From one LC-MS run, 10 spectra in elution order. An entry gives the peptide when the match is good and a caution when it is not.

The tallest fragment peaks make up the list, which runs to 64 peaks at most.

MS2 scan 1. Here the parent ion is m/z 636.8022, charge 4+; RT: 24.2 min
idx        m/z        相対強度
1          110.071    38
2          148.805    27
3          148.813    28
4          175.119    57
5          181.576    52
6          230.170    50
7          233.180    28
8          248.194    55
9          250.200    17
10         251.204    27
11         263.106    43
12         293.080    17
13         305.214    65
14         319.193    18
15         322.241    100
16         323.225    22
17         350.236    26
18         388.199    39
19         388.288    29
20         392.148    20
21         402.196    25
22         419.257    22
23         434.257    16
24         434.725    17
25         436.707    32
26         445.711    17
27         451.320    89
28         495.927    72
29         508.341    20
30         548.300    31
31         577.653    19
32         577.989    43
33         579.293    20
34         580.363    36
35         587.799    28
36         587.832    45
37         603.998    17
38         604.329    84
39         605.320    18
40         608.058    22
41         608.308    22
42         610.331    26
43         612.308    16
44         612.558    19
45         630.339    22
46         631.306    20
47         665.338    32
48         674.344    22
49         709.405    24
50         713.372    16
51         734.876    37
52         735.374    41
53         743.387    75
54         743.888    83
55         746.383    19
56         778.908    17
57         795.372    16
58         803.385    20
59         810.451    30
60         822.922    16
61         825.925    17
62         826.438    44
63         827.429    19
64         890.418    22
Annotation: 175.119 y1 | 305.214 cleaved tag | 419.257 b1 | 495.927 y12^3 | 548.300 b2 | 605.320 b3 | 612.308 precursor-H3PO4^4 | 612.558 precursor-H3PO4^4 13C | 630.339 y10^2 | 674.344 b4-H3PO4 | 734.876 y12-NH3^2 | 735.374 y12-NH3^2 13C | 743.387 y12^2 | 743.888 y12^2 13C | 778.908 y13^2 | 803.385 b5-H3PO4 | 890.418 b6-H3PO4
ID: (tmtpro)-NEGS(ph)ESAPEGQAQQRRPYR
Posterior probability: 90%
Other possibilities: (tmtpro)-NEGSES(ph)APEGQAQQRRPYR (prob. 5%)
Modifications: a TMTpro tag on the N-terminus and phosphorylation on S4; Calculated monoisotopic mass: 2543.1839 Da

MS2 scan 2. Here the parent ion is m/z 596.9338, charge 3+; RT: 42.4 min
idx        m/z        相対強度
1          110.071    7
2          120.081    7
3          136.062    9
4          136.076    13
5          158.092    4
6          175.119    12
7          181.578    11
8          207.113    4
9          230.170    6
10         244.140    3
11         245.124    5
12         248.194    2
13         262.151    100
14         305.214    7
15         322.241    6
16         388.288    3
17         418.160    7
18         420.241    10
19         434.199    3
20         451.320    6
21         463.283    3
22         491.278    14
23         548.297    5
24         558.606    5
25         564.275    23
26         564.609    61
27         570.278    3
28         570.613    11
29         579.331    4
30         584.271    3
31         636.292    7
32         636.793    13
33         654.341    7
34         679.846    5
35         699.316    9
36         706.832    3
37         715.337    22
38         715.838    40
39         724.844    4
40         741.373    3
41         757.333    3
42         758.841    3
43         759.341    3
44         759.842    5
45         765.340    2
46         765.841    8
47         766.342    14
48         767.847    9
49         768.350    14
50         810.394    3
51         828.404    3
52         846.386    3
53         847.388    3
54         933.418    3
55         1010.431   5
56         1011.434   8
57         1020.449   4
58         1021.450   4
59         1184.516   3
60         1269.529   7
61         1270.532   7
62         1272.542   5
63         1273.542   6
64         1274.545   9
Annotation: 120.081 imm. F | 136.076 imm. Y | 158.092 y1-NH3 | 175.119 y1 | 244.140 y2-H2O | 245.124 y2-NH3 | 262.151 y2 | 305.214 cleaved tag | 420.241 b1 | 434.199 y4 | 463.283 a2 | 491.278 b2 | 564.275 precursor-H3PO4^3 | 636.292 y12-H3PO4^2 | 654.341 b3 | 715.337 b11-H3PO4^2 | 741.373 b4 | 810.394 b5-H2O | 828.404 b5
ID: (tmtpro)-DAYSSFGS(ph)RGDSR
Posterior probability: 95%
Other possibilities: n/a
Modifications: a TMTpro tag on the N-terminus and phosphorylation on S8; Calculated monoisotopic mass: 1787.7800 Da

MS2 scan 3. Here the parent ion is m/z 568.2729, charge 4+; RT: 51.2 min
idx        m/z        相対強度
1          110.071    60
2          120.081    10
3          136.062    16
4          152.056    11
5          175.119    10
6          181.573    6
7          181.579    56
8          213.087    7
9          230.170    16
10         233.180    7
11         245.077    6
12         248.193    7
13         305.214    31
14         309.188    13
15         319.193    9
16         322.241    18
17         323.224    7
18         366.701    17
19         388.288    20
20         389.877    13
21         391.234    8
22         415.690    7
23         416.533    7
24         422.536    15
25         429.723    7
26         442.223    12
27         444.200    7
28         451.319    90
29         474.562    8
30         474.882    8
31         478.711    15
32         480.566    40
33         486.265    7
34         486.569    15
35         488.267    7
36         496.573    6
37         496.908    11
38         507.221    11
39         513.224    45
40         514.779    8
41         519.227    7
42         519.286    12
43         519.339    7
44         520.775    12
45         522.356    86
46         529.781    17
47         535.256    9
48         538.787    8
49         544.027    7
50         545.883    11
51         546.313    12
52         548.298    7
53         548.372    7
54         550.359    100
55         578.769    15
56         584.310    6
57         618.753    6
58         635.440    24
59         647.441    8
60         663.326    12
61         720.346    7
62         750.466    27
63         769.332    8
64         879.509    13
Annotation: 110.071 imm. H | 305.214 cleaved tag | 309.188 b3-H3PO4^2 | 366.701 b4-H3PO4^2 | 415.690 b4^2 | 444.200 b5^2 | 451.319 y1 | 478.711 b6-H3PO4^2 | 522.356 y2 | 535.256 b7-H3PO4^2 | 545.883 b11^3 | 578.769 b8-H3PO4^2 | 618.753 b8-H2O^2 | 635.440 y3 | 750.466 y4 | 769.332 b11-H3PO4^2 | 879.509 y5
ID: (tmtpro)-RSS(ph)DGS(ph)LSHEDLAK(tmtpro)
Posterior probability: 65%
Other possibilities: (tmtpro)-RS(ph)SDGS(ph)LSHEDLAK(tmtpro) (prob. 30%)

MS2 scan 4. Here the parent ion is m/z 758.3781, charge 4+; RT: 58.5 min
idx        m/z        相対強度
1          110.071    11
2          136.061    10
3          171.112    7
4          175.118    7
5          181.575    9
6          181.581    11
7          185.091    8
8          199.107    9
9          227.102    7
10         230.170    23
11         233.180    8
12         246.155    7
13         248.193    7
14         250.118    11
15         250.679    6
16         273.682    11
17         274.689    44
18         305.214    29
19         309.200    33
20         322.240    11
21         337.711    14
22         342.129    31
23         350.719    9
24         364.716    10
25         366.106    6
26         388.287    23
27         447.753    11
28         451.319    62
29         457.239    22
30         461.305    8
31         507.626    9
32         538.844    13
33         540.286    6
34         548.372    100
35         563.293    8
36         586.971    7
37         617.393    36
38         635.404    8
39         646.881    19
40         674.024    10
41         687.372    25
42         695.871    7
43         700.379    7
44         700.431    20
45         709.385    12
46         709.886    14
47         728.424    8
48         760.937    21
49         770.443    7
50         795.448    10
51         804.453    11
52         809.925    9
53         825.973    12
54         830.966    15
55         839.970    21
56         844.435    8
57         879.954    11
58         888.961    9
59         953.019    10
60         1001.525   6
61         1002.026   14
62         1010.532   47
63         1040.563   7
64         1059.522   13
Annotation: 171.112 int PT-CO | 199.107 int PT | 227.102 int PE | 274.689 y2^2 | 305.214 cleaved tag | 309.200 y3-H3PO4^2 | 342.129 int PED | 366.106 int PTS(ph) | 451.319 y1 | 457.239 y5^2 | 538.844 b4-H3PO4^2 | 540.286 b8^3 | 548.372 y2 | 617.393 y3-H3PO4 | 646.881 b6-H3PO4^2 | 695.871 b6^2 | 760.937 b8-H3PO4^2 | 804.453 b9-H3PO4^2 | 809.925 b8^2 | 839.970 b10-H3PO4^2 | 844.435 b9-H2O^2 | 879.954 b10-H2O^2 | 888.961 b10^2 | 953.019 b12-H3PO4^2 | 1010.532 b13-H3PO4^2 | 1059.522 b13^2
ID: (tmtpro)-RK(tmtpro)NS(ph)TDLDSAPEDPTS(ph)PK(tmtpro)
Posterior probability: 95%
Other possibilities: n/a
Modifications: a TMTpro tag on the N-terminus, a TMTpro tag on K2, phosphorylation on S4, phosphorylation on S16 and a TMTpro tag on K18; Calculated monoisotopic mass: 3029.4930 Da

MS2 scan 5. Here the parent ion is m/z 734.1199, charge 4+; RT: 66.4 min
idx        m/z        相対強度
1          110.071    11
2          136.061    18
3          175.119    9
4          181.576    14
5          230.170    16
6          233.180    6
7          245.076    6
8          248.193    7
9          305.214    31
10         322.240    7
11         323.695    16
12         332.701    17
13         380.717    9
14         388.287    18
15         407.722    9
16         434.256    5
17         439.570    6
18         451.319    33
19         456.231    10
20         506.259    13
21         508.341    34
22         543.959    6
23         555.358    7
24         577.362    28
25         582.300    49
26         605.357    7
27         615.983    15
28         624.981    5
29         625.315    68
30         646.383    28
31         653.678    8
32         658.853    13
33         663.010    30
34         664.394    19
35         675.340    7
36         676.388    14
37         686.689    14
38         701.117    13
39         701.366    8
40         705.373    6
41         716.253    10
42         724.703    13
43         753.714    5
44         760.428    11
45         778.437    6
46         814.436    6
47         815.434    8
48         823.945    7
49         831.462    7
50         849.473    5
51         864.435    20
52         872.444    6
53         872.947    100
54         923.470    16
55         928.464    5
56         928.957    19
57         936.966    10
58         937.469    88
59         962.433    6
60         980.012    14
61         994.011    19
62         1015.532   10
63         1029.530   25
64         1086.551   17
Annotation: 245.076 int DE | 305.214 cleaved tag | 332.701 y4-H3PO4^2 | 439.570 b8^3 | 451.319 y1 | 508.341 y2 | 543.959 b11^3 | 577.362 y3-H3PO4 | 582.300 b12^3 | 625.315 b13^3 | 658.853 b8^2 | 663.010 b14^3 | 664.394 y4-H3PO4 | 675.340 y3 | 686.689 b15^3 | 724.703 b16^3 | 753.714 b17^3 | 778.437 y5-H3PO4 | 815.434 b11^2 | 849.473 y6-H3PO4 | 864.435 b12-NH3^2 | 872.947 b12^2 | 928.464 b13-H2O^2 | 928.957 b13-NH3^2 | 937.469 b13^2 | 994.011 b14^2 | 1029.530 b15^2 | 1086.551 b16^2
ID: (tmtpro)-RQAQQERDELADEIANSS(ph)GK(tmtpro)
Posterior probability: 95%
Other possibilities: n/a
Modifications: a TMTpro tag on the N-terminus, phosphorylation on S18 and a TMTpro tag on K20; Calculated monoisotopic mass: 2932.4537 Da

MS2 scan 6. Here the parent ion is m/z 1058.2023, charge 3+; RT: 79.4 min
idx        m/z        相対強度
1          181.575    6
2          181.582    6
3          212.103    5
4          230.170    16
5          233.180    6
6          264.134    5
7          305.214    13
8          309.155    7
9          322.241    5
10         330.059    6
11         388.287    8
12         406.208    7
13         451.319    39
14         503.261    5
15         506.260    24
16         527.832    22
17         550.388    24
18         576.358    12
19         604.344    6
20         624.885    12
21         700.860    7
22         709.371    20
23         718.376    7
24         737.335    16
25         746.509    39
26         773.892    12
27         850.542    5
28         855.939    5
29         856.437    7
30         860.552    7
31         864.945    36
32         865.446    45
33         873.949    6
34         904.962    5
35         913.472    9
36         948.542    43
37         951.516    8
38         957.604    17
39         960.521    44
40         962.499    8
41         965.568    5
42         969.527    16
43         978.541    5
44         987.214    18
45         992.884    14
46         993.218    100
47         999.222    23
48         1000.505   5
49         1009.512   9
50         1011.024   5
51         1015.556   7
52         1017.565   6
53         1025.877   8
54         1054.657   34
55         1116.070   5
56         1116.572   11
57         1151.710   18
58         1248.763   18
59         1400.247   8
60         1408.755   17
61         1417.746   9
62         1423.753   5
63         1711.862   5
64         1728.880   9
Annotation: 305.214 cleaved tag | 309.155 int PPN | 406.208 int PPPN | 451.319 y1 | 503.261 int PPPPN | 527.832 y7^2 | 550.388 y2 | 604.344 int PPNPVV | 624.885 y9^2 | 709.371 b10-H3PO4^2 | 746.509 y4 | 773.892 b11-H3PO4^2 | 860.552 y5 | 948.542 b6 | 957.604 y6 | 1017.565 b7-H3PO4 | 1054.657 y7 | 1151.710 y8 | 1248.763 y9 | 1417.746 b10-H3PO4
ID: (tmtpro)-TGIRTDS(ph)REDEIS(ph)PPPPNPVVK(tmtpro)
Posterior probability: 90%
Other possibilities: (tmtpro)-T(ph)GIRTDSREDEIS(ph)PPPPNPVVK(tmtpro) (prob. 5%)
Modifications: a TMTpro tag on the N-terminus, phosphorylation on S7, phosphorylation on S13 and a TMTpro tag on K22; Calculated monoisotopic mass: 3171.5864 Da

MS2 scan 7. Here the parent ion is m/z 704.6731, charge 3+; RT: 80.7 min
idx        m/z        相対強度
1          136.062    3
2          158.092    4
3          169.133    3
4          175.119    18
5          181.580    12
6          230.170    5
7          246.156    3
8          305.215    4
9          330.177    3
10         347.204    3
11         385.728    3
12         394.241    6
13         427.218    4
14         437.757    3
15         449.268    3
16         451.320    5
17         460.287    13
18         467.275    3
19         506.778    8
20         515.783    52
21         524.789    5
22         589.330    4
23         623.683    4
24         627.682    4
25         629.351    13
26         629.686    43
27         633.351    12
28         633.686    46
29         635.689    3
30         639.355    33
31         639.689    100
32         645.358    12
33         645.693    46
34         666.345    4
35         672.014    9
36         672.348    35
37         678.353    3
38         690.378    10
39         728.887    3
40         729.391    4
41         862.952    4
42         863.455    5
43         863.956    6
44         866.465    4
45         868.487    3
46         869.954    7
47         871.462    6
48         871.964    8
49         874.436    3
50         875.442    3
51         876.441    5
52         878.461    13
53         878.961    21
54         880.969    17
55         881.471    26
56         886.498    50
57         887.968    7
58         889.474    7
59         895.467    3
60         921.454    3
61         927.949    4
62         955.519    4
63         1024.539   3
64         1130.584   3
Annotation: 158.092 y1-NH3 | 175.119 y1 | 246.156 y2 | 305.215 cleaved tag | 330.177 y3-NH3 | 347.204 y3 | 394.241 b5-H3PO4^2 | 437.757 b6-H3PO4^2 | 449.268 b2 | 460.287 y4 | 589.330 y5 | 672.014 precursor-H3PO4^3 | 690.378 y6 | 868.487 y8-H2O | 886.498 y8 | 955.519 y9-H3PO4
ID: (tmtpro)-GSLS(ph)RSSS(ph)PVTELTAR
Posterior probability: 75%
Other possibilities: (tmtpro)-GSLSRS(ph)SS(ph)PVTELTAR (prob. 5%); (tmtpro)-GSLS(ph)RSS(ph)SPVTELTAR (prob. 5%); (tmtpro)-GS(ph)LSRSSS(ph)PVTELTAR (prob. 5%)

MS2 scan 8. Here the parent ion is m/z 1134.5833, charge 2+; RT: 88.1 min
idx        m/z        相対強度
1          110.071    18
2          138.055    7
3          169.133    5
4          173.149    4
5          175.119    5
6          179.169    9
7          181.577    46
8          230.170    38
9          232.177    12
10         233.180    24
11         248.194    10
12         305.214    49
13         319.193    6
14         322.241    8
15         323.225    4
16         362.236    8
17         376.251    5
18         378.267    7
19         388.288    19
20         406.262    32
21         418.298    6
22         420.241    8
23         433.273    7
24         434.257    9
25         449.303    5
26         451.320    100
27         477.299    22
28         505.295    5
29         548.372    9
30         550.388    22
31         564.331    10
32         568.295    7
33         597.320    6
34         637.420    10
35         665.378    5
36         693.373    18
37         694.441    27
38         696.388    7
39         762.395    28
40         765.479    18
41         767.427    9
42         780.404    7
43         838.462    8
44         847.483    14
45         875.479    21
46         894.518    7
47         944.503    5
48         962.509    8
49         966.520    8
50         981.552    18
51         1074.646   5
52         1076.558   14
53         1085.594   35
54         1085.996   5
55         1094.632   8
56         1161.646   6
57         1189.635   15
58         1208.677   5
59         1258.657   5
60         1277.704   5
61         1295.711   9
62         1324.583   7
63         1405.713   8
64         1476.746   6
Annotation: 305.214 cleaved tag | 378.267 a1 | 406.262 b1 | 449.303 a2 | 451.320 y1 | 477.299 b2 | 550.388 y2 | 564.331 b3 | 637.420 y3 | 665.378 a4 | 693.373 b4 | 694.441 y4 | 762.395 b5-H2O | 765.479 y5 | 780.404 b5 | 875.479 b6-H2O | 894.518 y6 | 962.509 b7-H3PO4 | 981.552 y7 | 1076.558 b8-H3PO4 | 1085.594 precursor-H3PO4^2 | 1094.632 y8 | 1189.635 b9-H3PO4 | 1208.677 y9 | 1277.704 y10-H3PO4 | 1405.713 b11-H3PO4 | 1476.746 b12-H3PO4
ID: (tmtpro)-TASESIS(ph)NLSEAGSVK(tmtpro)
Posterior probability: 75%
Other possibilities: (tmtpro)-TASES(ph)ISNLSEAGSVK(tmtpro) (prob. 20%)

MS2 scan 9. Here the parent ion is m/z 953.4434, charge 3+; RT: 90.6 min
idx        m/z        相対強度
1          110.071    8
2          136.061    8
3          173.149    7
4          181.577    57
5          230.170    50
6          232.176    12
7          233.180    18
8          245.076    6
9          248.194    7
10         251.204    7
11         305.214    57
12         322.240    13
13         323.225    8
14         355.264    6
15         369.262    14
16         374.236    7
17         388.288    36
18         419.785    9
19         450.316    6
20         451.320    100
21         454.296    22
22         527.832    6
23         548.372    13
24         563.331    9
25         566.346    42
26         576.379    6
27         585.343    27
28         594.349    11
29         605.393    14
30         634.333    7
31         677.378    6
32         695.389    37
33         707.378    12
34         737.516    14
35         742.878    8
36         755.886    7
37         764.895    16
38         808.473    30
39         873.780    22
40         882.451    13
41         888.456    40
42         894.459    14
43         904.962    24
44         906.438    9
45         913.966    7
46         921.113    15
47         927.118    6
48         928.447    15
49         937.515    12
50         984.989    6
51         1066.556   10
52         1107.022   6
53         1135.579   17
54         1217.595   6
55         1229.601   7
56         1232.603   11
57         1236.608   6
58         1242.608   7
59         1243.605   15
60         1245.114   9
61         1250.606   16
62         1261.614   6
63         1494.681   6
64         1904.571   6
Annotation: 305.214 cleaved tag | 369.262 b1^2 | 419.785 b2^2 | 451.320 y1 | 454.296 b3-H3PO4^2 | 527.832 b4-H3PO4^2 | 566.346 y2 | 585.343 b5-H3PO4^2 | 634.333 b5^2 | 677.378 y3-H2O | 695.389 y3 | 737.516 b1 | 808.473 y4 | 937.515 y5 | 1066.556 y6 | 1135.579 y7-H3PO4 | 1250.606 y8-H3PO4
ID: (tmtpro)-K(tmtpro)TS(ph)FDENDS(ph)EELEDK(tmtpro)
Posterior probability: 98%
Other possibilities: n/a
Modifications: a TMTpro tag on the N-terminus, a TMTpro tag on K1, phosphorylation on S3, phosphorylation on S9 and a TMTpro tag on K15; Calculated monoisotopic mass: 2857.3129 Da

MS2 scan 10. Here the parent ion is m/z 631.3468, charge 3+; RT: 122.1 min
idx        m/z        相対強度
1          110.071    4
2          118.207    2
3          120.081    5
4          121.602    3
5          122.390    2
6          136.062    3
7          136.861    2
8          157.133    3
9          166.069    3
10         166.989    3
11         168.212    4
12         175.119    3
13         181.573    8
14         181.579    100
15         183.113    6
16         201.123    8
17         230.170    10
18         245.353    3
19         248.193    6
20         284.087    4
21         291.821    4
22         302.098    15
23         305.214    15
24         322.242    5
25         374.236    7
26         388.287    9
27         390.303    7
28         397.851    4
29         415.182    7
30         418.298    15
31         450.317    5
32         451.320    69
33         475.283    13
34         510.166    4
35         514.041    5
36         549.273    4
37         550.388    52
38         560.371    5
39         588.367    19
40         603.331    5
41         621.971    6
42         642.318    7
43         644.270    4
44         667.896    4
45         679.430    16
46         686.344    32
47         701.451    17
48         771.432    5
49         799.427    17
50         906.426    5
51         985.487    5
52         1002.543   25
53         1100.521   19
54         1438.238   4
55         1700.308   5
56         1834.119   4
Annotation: 302.098 int ADD | 305.214 cleaved tag | 415.182 int LADD | 451.320 y1 | 475.283 b2-H3PO4 | 550.388 y2 | 588.367 b3-H3PO4 | 679.430 y3 | 686.344 b3 | 701.451 b4-H3PO4 | 771.432 a4 | 799.427 b4 | 985.487 b6 | 1002.543 b7-H3PO4 | 1100.521 b7
ID: (tmtpro)-S(ph)TLLADDLEVK(tmtpro)
Posterior probability: 75%
Other possibilities: (tmtpro)-ST(ph)LLADDLEVK(tmtpro) (prob. 25%)

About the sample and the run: The sample material stems from Mus musculus. Recorded for this sample: material: bone marrow-derived macrophages. Digestion enzyme: trypsin. Instrument: Orbitrap Eclipse, HCD.